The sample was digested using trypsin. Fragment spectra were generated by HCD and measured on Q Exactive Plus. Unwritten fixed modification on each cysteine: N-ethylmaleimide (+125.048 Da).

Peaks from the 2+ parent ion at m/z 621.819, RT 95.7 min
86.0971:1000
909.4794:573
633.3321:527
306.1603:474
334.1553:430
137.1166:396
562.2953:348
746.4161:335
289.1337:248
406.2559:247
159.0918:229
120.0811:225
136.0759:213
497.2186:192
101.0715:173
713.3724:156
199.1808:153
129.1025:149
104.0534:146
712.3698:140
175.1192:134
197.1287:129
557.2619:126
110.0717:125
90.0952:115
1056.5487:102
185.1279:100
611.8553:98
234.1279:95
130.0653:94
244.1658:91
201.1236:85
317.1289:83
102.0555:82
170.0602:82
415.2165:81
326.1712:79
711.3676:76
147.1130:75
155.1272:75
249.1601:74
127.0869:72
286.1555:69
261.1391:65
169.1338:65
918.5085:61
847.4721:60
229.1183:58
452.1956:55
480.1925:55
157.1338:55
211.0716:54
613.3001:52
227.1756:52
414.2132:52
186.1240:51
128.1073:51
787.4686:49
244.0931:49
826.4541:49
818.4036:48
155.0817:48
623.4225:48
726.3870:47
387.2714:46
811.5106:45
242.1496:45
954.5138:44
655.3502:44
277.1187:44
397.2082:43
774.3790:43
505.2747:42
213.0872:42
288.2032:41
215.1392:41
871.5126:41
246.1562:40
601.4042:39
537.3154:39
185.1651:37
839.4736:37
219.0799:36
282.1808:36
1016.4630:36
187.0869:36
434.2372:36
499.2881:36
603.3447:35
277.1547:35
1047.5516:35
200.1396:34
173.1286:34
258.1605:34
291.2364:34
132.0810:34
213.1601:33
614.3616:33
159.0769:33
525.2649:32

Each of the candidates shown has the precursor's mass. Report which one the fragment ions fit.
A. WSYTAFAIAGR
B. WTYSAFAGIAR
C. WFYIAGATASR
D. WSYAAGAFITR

C
Matches (b and y ions) = 2 for A, 3 for B, 10 for C and 2 for D.

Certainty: very high, 99%
Fragment assignments:
86.10 → immonium L/I
120.08 → immonium F
136.08 → immonium Y
157.13 → int IA-CO
159.08 → int AS
159.09 → immonium W
175.12 → y1
185.13 → int IA
242.15 → int IAG
249.16 → int YI-CO
277.15 → int YI
306.16 → a2
334.16 → b2
434.24 → y4
497.22 → b3
505.27 → y5
562.30 → y6
613.30 → prec-NH3++
633.33 → y7
746.42 → y8
909.48 → y9
1056.55 → y10